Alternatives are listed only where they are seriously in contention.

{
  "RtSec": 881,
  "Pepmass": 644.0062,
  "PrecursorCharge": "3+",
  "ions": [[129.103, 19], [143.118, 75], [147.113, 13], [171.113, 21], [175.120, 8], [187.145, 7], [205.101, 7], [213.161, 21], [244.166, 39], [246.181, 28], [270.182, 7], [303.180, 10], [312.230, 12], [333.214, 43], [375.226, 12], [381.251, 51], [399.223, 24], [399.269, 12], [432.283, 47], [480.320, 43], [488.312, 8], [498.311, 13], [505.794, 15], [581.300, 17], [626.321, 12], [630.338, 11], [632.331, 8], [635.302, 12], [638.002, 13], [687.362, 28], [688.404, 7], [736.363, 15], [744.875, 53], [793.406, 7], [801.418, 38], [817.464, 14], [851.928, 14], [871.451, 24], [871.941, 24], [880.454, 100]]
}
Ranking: {"GIGTLN[Deamidated]NTNNIEKKEQR": "good", "GIGTLNN[Deamidated]TNNIEKKEQR": "speculative"}
These differ only in where the modification sits.
Modified residues: deamidation on N6
Formula: C79H136N26O30
Bond coverage: 9 of 16
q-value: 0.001
Interpreted peaks for the first candidate: 143.118 = a2+ | 171.113 = b2+ | 175.120 = y1+ | 303.180 = y2+ | 630.338 = y10++ | 638.002 = precursor-H2O+++ | 687.362 = y11++ | 688.404 = y5+ | 736.363 = y12-NH3++ | 744.875 = y12++ | 801.418 = y13++ | 817.464 = y6+ | 871.451 = y15-H2O++ | 871.941 = y15-NH3++ | 880.454 = y15++

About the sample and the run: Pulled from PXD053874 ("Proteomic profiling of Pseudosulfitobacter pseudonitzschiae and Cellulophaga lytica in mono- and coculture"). Species in the dataset: Cellulophaga lytica and Pseudosulfitobacter pseudonitzschiae. Experimental condition: material: cells from agar colonies; medium: RMAR agar (1.2% agar). The enzyme used for digestion was trypsin. Recorded with HCD fragmentation (instrument: Orbitrap Exploris 480).